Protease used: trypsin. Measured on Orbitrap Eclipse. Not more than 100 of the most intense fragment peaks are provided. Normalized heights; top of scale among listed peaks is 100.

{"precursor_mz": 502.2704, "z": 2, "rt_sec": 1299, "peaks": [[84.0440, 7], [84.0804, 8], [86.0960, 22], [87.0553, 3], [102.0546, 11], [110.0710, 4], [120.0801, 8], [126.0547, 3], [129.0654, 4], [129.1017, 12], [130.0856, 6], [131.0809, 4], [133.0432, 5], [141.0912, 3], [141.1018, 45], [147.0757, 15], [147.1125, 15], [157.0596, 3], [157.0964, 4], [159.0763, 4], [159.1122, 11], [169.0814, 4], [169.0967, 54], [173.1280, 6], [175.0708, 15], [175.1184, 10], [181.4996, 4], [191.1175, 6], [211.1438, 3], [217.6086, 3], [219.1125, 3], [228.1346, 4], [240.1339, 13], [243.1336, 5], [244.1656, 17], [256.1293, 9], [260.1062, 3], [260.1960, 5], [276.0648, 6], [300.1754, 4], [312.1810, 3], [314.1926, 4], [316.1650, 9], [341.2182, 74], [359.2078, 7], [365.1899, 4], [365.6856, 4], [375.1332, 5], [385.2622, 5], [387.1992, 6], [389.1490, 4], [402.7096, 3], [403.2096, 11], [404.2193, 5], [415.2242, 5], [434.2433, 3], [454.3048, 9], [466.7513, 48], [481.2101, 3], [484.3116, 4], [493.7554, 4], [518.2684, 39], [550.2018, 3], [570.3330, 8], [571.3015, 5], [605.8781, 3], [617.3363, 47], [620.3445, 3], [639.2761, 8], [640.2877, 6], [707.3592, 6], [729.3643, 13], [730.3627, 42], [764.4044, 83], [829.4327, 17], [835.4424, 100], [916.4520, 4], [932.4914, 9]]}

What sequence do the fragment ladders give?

At charge 2+, a precursor m/z of 502.2704 gives a neutral mass of 1002.526 Da.

Take water plus a proton (19.018) as the start and read the y series from the C-terminus:
y1 175.1184: +156.1006 = R
y3 404.2193: +229.1009 = possibly Q + T
y4 518.2684: +114.0491 = N
y5 617.3363: +99.0679 = V
y6 764.4044: +147.0681 = F
y7 835.4424: +71.0380 = A
y8 932.4914: +97.0490 = P
The last y ion falls 71.04 short of MH+, which corresponds to A

b ladder, starting at 1.007 for a proton, read from the N-terminus:
b2 169.0967: +168.0894 = possibly A + P
b3 240.1339: +71.0372 = A
b4 387.1992: +147.0653 = F

Reading, N- to C-terminus: APAFVN[229.1009 Da]R (unresolved stretches are given as masses).

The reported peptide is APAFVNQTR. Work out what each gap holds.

QT accounts for the 229.1009 gap (calc. 229.106).
Its calculated mass is 1002.525 Da, and the precursor gives 1002.526.

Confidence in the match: 0.99
Fragment matches: 84.0440 -> Imm-Q-NH3, 87.0553 -> Imm-N, 120.0801 -> Imm-F, 141.1018 -> a(2), 169.0967 -> b(2), 175.1184 -> y(1), 191.1175 -> int. AF-CO, 219.1125 -> int. AF, 240.1339 -> b(3), 316.1650 -> int. PAF, 359.2078 -> a(4), 387.1992 -> b(4), 404.2193 -> y(3), 466.7513 -> y(8)²⁺, 493.7554 -> prec-NH3²⁺, 518.2684 -> y(4), 617.3363 -> y(5), 764.4044 -> y(6), 835.4424 -> y(7), 932.4914 -> y(8)